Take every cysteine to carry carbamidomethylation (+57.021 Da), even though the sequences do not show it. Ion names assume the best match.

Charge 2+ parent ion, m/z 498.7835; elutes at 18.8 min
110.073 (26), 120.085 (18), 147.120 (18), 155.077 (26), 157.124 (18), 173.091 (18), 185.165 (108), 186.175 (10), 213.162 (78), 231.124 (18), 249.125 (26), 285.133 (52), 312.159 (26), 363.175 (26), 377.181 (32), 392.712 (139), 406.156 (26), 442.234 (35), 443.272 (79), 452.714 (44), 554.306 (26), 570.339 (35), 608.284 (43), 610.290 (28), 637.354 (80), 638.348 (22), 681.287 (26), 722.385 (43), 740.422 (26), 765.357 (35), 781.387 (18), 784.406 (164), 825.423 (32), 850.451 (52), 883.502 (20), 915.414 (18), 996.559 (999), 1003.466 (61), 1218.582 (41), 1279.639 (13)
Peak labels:
- precursor, 996.559
- y7, 784.406
- y7^2+, 392.712
- a2, 185.165
- y6, 637.354
- y4, 443.272
- b2, 213.162
- b8, 850.451
- b7, 722.385
- y8^2+, 442.234
- int(HGPA), 363.175
- b5, 554.306
- imm. H, 110.073
- y6 isotope, 638.348
- y8, 883.502
Best match: LVFHGPAQK
Estimated confidence: 0.99
Competing matches: none
PTMs: none
Monoisotopic mass: 995.5553 Da
Mass error: -2.8 ppm
Backbone bonds with an ion: 6 of 8
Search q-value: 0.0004

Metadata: The enzyme used for digestion was trypsin.